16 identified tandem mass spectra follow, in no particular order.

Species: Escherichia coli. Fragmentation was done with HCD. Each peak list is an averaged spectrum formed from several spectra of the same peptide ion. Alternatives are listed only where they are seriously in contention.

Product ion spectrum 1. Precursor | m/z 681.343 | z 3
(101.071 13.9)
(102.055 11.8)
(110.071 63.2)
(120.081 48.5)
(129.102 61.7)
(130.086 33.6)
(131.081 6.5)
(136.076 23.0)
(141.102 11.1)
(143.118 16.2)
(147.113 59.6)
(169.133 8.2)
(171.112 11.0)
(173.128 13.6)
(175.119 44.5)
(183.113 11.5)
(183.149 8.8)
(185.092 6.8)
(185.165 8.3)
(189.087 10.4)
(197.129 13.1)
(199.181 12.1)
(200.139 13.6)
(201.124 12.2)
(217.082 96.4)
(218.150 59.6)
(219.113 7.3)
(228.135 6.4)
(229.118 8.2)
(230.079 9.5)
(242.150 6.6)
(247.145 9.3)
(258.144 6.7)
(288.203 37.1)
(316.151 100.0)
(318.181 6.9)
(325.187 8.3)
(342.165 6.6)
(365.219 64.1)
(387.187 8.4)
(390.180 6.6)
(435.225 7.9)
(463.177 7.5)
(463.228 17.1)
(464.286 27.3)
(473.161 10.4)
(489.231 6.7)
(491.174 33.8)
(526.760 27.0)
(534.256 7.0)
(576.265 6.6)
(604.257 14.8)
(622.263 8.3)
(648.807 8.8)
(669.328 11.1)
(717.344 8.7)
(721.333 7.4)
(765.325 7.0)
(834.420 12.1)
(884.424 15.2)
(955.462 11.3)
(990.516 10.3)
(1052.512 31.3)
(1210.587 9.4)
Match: GCKTCIILSAPASQHEDLR, probable, 90%
Assignments: 101.071: immonium Q, 102.055: immonium E, 110.071: immonium H, 175.119: y1, 288.203: y2, 390.180: b4, 526.760: y9²⁺, 669.328: y5, 884.424: y7, 955.462: y8, 990.516: b10, 1052.512: y9, 1210.587: y11

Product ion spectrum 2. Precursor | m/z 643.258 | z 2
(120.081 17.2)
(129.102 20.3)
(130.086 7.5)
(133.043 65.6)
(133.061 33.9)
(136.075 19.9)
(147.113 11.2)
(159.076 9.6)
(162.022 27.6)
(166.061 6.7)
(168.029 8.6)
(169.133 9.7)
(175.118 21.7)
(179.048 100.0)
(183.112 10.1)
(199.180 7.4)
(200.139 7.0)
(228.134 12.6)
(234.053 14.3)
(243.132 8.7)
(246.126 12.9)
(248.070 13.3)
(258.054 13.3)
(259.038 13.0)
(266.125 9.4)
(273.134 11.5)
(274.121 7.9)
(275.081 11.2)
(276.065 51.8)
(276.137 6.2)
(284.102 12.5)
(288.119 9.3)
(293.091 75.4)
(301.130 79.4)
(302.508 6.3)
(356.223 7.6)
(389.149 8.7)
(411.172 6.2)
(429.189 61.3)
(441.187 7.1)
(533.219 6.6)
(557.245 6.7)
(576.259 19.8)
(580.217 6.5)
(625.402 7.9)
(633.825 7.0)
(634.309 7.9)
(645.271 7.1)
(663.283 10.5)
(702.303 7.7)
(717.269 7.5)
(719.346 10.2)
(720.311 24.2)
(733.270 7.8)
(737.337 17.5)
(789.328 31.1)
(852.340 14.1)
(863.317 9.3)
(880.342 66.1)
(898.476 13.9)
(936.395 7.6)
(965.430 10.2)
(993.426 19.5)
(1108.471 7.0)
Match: YHQFSGC[+57.0215]INC[+57.0215], secure, 99%
Assignments: 120.081: immonium F, 133.043: immonium C(cam), 136.075: immonium Y, 179.048: y1, 200.139: int(IN-CO), 228.134: int(IN), 246.126: int(C[+57.0215]I-CO), 266.125: int(HQ), 273.134: a2, 274.121: int(C[+57.0215]I), 275.081: y2-H2O, 276.065: y2-NH3, 276.137: int(QF), 293.091: y2, 301.130: b2, 389.149: y3-NH3, 429.189: b3, 576.259: b4, 663.283: b5, 702.303: b6-H2O, 720.311: b6, 852.340: a7, 863.317: b7-NH3, 880.342: b7, 965.430: a8, 993.426: b8

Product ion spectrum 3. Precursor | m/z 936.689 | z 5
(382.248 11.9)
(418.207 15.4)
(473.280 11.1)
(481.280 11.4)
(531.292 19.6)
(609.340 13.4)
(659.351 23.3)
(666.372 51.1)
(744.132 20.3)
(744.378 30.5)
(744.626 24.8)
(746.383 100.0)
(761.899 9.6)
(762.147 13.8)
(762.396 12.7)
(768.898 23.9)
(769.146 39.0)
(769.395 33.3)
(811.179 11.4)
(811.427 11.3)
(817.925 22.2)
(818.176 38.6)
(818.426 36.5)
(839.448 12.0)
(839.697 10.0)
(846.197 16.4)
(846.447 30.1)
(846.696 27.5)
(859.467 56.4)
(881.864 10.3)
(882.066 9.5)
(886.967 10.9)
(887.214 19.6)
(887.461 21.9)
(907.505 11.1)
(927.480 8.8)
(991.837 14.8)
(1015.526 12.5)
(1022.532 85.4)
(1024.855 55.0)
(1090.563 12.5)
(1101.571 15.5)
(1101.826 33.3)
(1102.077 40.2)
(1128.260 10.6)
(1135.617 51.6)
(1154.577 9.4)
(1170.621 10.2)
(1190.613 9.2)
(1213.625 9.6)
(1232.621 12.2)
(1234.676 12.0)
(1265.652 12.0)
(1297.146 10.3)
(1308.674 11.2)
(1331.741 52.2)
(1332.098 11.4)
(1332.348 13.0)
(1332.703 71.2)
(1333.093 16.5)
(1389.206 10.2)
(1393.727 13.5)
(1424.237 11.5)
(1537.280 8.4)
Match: YIPQAIAQGVAAIIAEAKDEATDGEIREMHGVPVIYLSQLNER, probable, 90%
Assignments: 418.207: y3, 473.280: int(PVIY), 481.280: int(PQAIA), 531.292: y4, 609.340: int(PQAIAQ), 659.351: y5, 666.372: y11²⁺, 746.383: y6, 859.467: y7, 1022.532: y8, 1135.617: y9, 1170.621: b23²⁺, 1190.613: b24-NH3²⁺, 1213.625: y33³⁺, 1234.676: y10, 1265.652: y35³⁺, 1331.741: y11

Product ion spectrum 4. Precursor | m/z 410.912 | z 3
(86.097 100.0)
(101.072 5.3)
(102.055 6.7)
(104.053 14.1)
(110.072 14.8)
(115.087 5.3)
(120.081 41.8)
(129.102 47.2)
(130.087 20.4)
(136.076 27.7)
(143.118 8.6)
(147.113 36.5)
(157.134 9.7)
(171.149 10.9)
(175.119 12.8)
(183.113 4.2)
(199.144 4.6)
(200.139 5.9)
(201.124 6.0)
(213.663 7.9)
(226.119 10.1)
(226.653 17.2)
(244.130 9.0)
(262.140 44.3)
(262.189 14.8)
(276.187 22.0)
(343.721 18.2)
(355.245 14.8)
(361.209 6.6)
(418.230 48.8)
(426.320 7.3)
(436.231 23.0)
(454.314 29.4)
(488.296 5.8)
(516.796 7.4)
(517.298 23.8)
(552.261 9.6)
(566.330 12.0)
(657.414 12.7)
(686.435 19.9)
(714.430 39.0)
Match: VVRVPYVGVDK, secure, 99%
Assignments: 129.102: y1-H2O, 130.087: y1-NH3, 136.076: immonium Y, 147.113: y1, 171.149: a2, 199.144: b2, 244.130: y2-H2O, 262.140: y2, 276.187: b5²⁺, 355.245: b3, 361.209: y3, 418.230: y4, 426.320: a4, 454.314: b4, 516.796: y9²⁺, 517.298: y5, 566.330: y10²⁺, 686.435: a6, 714.430: b6

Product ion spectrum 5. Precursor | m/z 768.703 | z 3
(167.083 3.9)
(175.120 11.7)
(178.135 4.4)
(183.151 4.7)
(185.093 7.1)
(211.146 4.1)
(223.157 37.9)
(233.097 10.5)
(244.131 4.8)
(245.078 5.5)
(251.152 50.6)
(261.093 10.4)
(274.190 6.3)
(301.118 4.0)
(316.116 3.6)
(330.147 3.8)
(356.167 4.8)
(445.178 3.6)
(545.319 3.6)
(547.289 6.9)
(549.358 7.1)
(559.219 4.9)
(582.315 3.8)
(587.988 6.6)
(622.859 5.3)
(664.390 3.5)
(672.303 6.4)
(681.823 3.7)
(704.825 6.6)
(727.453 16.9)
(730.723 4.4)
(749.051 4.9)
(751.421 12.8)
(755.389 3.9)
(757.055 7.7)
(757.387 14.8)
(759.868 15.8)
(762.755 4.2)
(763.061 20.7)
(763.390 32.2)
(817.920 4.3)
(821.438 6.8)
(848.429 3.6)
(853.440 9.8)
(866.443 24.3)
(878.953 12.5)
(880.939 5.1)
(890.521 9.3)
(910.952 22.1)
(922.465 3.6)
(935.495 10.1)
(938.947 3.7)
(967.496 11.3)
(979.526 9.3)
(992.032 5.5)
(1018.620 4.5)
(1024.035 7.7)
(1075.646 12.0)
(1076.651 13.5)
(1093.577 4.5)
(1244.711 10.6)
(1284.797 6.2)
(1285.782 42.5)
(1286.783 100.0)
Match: WFAN[+0.9840]TKEFADNLDSDFKVR, probable, 90%
Assignments: 175.120: y1, 274.190: y2, 547.289: y9²⁺, 549.358: y4, 664.390: y5, 751.421: y6, 848.429: y7-H2O, 866.443: y7, 979.526: y8, 1093.577: y9

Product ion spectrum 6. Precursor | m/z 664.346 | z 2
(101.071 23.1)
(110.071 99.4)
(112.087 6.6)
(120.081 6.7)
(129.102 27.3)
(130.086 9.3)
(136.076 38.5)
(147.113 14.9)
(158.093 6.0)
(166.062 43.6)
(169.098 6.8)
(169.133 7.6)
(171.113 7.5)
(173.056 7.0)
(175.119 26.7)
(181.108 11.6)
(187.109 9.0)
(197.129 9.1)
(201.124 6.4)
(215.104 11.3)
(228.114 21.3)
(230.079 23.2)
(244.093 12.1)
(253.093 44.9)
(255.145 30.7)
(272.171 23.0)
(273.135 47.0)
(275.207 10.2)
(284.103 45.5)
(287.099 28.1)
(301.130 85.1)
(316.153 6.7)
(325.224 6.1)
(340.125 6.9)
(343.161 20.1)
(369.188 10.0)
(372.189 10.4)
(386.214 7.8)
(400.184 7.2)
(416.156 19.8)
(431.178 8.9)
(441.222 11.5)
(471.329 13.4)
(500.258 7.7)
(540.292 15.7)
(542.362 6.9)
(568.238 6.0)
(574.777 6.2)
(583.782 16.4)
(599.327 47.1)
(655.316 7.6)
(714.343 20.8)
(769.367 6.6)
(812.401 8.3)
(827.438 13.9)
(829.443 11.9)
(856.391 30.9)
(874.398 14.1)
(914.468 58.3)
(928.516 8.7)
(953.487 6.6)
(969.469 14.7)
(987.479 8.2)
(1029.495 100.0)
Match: DGGGLVDGDAPVKK, probable, 90%
Assignments: 129.102: y1-H2O, 130.086: y1-NH3, 147.113: y1, 173.056: b2, 230.079: b3, 275.207: y2, 287.099: b4, 372.189: a5, 400.184: b5, 471.329: y4, 542.362: y5, 829.443: y8, 928.516: y9

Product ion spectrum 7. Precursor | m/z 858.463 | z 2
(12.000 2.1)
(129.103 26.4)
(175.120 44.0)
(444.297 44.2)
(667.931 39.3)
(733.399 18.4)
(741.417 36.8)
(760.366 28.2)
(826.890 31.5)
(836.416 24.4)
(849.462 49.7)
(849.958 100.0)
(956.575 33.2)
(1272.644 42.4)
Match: YAPNAKDLAGRDVVAR, probable, 90%
Assignments: 175.120: y1, 444.297: y4, 741.417: y14²⁺, 760.366: b7, 849.462: precursor-H2O²⁺, 849.958: precursor-NH3²⁺, 956.575: y9, 1272.644: b12

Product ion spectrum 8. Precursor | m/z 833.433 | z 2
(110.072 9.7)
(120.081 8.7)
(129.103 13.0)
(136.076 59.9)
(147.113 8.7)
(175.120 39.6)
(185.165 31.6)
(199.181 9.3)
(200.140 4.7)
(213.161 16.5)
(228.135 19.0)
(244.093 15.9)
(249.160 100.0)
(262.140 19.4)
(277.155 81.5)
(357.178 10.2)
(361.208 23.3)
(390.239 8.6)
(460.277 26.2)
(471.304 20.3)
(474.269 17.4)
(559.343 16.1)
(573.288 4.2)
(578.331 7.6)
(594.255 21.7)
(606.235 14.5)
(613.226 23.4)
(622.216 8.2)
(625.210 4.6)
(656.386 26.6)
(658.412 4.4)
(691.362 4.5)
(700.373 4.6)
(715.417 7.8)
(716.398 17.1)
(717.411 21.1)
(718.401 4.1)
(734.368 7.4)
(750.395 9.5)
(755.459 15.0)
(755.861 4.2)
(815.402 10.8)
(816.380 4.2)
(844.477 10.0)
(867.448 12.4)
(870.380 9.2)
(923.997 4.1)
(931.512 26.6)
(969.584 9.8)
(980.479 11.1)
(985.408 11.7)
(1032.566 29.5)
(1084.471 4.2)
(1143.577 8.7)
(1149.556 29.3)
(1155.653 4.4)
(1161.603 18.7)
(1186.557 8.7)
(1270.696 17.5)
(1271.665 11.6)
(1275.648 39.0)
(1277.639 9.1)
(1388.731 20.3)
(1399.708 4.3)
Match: YIIN[+0.9840]ETSDAVVVVDK, secure, 99%
Assignments: 129.103: y1-H2O, 136.076: immonium Y, 147.113: y1, 249.160: a2, 262.140: y2, 277.155: b2, 361.208: y3, 390.239: b3, 460.277: y4, 559.343: y5, 658.412: y6, 844.477: y8, 931.512: y9, 1032.566: y10, 1161.603: y11

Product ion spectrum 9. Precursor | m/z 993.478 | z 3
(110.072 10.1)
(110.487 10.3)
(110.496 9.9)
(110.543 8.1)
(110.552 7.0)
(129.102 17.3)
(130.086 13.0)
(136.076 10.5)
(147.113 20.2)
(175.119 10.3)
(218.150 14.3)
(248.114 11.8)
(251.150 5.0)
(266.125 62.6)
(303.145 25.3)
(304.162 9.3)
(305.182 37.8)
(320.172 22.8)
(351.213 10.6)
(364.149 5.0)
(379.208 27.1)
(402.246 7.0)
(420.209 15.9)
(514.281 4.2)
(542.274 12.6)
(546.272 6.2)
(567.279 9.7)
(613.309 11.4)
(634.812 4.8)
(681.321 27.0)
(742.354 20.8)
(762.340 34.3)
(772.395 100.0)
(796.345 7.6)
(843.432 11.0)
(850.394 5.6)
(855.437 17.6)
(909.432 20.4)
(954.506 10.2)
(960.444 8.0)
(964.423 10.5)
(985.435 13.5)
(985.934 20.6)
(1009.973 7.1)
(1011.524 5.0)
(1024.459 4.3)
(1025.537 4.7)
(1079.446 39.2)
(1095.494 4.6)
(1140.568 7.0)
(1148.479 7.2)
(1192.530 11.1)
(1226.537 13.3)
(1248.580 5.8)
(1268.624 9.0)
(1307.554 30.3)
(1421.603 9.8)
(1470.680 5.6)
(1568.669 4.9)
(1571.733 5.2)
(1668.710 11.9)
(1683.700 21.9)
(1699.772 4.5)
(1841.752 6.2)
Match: YRPETDMADLDNFDSAKAIAESIGIHV, probable, 90%
Assignments: 110.072: immonium H, 136.076: immonium Y, 303.145: b2-NH3, 320.172: b2, 546.272: b4, 762.340: b6, 964.423: b8, 985.435: b17²⁺, 985.934: b17²⁺+i, 1079.446: b9, 1192.530: b10, 1307.554: b11, 1421.603: b12, 1568.669: b13, 1683.700: b14, 1841.752: b16

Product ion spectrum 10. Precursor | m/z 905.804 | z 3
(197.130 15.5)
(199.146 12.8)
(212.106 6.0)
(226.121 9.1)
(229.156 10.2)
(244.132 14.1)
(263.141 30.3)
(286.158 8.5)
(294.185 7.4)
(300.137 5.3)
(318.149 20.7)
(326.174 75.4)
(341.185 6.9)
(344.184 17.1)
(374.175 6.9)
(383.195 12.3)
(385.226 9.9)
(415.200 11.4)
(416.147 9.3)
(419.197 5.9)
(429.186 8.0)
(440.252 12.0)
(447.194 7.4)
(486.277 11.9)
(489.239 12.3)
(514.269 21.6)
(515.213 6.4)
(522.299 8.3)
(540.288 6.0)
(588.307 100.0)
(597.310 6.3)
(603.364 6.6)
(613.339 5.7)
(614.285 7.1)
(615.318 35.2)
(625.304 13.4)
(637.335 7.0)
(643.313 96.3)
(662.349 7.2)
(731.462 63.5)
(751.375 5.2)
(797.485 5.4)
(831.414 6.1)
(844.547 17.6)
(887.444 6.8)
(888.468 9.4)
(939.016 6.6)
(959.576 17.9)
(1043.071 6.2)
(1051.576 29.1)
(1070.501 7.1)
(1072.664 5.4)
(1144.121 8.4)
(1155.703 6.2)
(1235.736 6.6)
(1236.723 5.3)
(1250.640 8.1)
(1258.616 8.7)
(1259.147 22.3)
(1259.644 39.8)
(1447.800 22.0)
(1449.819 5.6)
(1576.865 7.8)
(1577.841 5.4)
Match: VVN[+0.9840]DNAPQTAKEPDYLDIPAFLRK, probable, 90% or VVNDN[+0.9840]APQTAKEPDYLDIPAFLRK, outside chance, 10%
The peaks do not settle the modification site.
Assignments, assuming the first: 199.146: b2, 326.174: int(DIP), 416.147: int(N[+0.9840]DNA), 489.239: int(PDYL), 614.285: b6, 731.462: y6, 844.547: y7, 939.016: y16²⁺, 959.576: y8, 1043.071: y18-NH3²⁺, 1051.576: y18²⁺, 1072.664: y9, 1144.121: y20²⁺, 1235.736: y10, 1236.723: y10+i, 1259.147: y22²⁺, 1259.644: y22²⁺+i, 1447.800: y12, 1576.865: y13

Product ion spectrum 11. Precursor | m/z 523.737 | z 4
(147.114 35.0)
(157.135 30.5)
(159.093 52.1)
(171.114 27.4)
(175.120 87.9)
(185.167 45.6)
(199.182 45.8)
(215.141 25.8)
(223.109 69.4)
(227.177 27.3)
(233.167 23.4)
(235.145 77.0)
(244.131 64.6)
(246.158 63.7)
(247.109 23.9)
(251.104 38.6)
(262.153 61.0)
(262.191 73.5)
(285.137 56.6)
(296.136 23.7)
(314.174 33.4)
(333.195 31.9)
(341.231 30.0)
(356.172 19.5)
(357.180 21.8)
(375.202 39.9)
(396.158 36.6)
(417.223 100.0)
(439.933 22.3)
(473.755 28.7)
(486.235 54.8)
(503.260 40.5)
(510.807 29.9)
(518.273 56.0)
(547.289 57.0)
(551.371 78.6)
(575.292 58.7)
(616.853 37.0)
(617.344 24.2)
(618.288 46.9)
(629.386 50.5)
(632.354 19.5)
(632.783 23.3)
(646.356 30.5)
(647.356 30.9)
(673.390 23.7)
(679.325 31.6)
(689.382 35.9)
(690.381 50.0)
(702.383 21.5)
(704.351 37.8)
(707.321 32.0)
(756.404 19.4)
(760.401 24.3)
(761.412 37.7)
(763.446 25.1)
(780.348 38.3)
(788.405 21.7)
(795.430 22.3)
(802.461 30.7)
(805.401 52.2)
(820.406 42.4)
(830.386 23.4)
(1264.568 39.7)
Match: YSYVDEN[+0.9840]GETKTWTGQGR, probable, 90%
Assignments: 159.093: immonium W, 175.120: y1, 223.109: a2, 251.104: b2, 396.158: b3-H2O, 417.223: y4, 518.273: y5, 704.351: y6, 805.401: y7

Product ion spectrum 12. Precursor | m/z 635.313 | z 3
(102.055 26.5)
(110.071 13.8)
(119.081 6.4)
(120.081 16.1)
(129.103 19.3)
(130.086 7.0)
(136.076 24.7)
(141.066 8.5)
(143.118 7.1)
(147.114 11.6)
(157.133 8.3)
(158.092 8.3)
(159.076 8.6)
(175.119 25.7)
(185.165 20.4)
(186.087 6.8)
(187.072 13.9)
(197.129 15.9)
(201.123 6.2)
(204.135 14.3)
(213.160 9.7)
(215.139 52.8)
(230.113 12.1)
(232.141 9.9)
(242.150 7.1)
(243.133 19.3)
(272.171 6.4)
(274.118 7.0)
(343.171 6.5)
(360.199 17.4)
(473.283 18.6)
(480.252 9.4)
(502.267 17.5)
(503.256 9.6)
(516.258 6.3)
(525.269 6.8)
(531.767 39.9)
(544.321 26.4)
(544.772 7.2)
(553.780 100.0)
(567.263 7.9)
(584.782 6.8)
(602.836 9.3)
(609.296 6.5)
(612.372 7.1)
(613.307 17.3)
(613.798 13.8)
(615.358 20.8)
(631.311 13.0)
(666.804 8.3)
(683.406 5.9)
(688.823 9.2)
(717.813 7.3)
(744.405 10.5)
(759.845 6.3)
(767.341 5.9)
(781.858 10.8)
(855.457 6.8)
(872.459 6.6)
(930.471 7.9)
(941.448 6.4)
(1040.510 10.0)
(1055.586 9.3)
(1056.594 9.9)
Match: [+58.0055]-DTTTIIDGVGEEAAIQGR, probable, 90%
Assignments: 102.055: immonium E, 158.092: y1-NH3, 175.119: y1, 232.141: y2, 343.171: y3-NH3, 360.199: y3, 473.283: y4, 544.321: y5, 615.358: y6, 744.405: y7, 930.471: y9

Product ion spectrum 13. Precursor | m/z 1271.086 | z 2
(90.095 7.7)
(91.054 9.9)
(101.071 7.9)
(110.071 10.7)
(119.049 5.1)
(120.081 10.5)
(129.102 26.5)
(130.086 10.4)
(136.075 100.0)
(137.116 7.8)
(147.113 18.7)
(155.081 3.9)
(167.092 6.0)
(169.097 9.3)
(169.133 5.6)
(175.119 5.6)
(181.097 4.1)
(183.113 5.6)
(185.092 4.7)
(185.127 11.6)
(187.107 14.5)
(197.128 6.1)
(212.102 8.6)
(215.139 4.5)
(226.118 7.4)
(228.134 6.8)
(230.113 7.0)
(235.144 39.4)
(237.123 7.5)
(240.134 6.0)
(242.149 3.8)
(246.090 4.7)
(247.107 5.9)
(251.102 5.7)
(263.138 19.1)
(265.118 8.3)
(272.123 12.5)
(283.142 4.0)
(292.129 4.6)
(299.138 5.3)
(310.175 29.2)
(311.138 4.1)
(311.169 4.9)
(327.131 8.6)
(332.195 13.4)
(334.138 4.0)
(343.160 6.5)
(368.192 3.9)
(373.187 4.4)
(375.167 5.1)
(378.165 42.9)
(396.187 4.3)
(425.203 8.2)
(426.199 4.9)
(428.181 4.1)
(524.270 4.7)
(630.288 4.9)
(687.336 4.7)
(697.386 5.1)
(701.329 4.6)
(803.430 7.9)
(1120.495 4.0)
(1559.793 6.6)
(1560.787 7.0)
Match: YVDVGATYYFNKNMSTYVDYK, probable, 85%
Assignments: 120.081: immonium F, 129.102: y1-H2O, 130.086: y1-NH3, 136.075: immonium Y, 147.113: y1, 212.102: int(GAT-H2O), 228.134: int(VGA), 230.113: int(GAT), 235.144: a2, 237.123: int(TY-CO), 246.090: int(NM), 247.107: int(TY-H2O), 263.138: b2, 265.118: int(TY), 272.123: int(DVG), 283.142: int(YF-CO), 299.138: int(YY-CO), 310.175: y2, 311.138: int(YF), 327.131: int(YY), 343.160: int(DVGA), 378.165: b3, 425.203: y3, 426.199: y3+i, 428.181: int(TYY), 524.270: y4, 687.336: y5, 1120.495: y9

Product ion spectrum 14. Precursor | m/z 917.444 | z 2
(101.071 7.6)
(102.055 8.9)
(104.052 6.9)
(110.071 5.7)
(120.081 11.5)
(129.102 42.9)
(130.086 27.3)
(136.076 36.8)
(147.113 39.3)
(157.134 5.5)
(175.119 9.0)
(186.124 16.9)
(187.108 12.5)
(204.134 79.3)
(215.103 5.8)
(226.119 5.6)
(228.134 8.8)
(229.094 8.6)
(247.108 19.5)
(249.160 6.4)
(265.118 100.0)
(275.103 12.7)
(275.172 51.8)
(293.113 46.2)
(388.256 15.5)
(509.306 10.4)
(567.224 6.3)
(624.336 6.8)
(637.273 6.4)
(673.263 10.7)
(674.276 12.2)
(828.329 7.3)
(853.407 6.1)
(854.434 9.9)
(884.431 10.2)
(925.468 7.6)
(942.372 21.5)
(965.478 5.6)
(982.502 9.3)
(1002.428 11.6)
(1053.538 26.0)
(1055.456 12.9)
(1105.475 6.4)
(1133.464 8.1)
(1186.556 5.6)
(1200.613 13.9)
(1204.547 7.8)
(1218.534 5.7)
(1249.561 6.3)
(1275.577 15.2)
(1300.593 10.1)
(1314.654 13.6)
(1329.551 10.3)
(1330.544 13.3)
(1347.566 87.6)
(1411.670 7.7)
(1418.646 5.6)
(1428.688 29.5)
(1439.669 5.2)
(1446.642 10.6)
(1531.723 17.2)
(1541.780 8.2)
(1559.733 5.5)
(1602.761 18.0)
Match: EYINNFAQMVDVLAGK plus a sodium ion in place of a proton (+21.982 Da), site not determined, secure, 99%
Assignments: 101.071: immonium Q, 102.055: a1, 104.052: immonium M, 120.081: immonium F, 129.102: y1-H2O, 130.086: y1-NH3, 136.076: immonium Y, 147.113: y1, 186.124: y2-H2O, 187.108: y2-NH3, 204.134: y2, 228.134: int(IN), 229.094: int(NN), 265.118: a2, 275.103: b2-H2O, 275.172: y3, 293.113: b2, 388.256: y4, 624.336: y6, 965.478: y9-NH3, 982.502: y9, 1053.538: y10, 1200.613: y11, 1314.654: y12, 1329.551: b11-H2O, 1330.544: b11-NH3, 1347.566: b11, 1411.670: y13-NH3, 1418.646: a12, 1428.688: y13, 1446.642: b12, 1531.723: a13, 1541.780: y14, 1559.733: b13

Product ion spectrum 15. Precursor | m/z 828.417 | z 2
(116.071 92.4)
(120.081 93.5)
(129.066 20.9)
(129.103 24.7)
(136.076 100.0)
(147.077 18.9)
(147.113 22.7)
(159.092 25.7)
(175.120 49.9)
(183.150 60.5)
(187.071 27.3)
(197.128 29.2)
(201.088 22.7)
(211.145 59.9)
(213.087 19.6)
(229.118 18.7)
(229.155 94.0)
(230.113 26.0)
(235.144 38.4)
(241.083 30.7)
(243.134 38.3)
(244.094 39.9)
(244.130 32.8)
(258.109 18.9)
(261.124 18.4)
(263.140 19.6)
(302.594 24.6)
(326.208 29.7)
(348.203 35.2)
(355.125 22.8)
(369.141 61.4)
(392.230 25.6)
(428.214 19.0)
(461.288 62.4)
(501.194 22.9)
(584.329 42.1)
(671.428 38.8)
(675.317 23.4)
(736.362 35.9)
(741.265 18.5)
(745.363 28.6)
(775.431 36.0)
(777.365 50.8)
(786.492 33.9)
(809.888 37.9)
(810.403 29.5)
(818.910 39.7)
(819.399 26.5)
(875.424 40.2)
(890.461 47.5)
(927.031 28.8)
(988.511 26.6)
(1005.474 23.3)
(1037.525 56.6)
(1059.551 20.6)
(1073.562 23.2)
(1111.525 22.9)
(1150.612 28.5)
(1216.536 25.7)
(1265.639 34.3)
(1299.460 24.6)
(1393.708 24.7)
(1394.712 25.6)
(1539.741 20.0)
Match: YVQDLFDSLTLGER, secure, 99%
Assignments: 120.081: immonium F, 136.076: immonium Y, 175.120: y1, 235.144: a2, 263.140: b2, 775.431: y7, 890.461: y8, 1037.525: y9, 1150.612: y10, 1265.639: y11, 1393.708: y12, 1394.712: y12+i

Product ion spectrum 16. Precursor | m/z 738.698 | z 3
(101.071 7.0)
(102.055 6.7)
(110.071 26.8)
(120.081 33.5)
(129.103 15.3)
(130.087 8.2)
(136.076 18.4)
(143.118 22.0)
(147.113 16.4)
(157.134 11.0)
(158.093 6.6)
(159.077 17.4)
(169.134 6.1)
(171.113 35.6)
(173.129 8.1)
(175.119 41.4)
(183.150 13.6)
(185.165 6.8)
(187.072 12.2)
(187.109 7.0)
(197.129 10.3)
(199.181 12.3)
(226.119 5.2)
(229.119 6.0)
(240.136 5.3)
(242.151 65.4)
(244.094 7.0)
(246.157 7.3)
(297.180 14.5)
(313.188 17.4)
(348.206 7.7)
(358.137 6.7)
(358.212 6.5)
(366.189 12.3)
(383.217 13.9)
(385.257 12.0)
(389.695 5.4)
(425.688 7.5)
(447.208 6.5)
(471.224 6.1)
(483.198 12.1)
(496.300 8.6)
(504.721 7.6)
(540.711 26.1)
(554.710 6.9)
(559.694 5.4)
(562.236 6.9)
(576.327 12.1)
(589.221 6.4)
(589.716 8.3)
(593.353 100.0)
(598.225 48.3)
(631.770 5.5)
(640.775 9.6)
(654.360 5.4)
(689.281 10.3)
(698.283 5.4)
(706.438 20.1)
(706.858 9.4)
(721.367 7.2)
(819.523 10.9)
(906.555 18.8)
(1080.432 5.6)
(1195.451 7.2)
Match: DAGNIIIDDDDISLLPLHAR and a potassium ion in place of a proton (+37.956 Da), position not fixed by the fragments, secure, 99%
Assignments: 110.071: immonium H, 158.093: y1-NH3, 159.077: a2, 175.119: y1, 187.072: b2, 244.094: b3, 246.157: y2, 297.180: y5²⁺, 348.206: int(PLH), 358.137: b4, 366.189: y3-NH3, 383.217: y3, 471.224: b5, 496.300: y4, 576.327: y5-NH3, 593.353: y5, 706.438: y6, 819.523: y7, 906.555: y8, 1080.432: b10, 1195.451: b11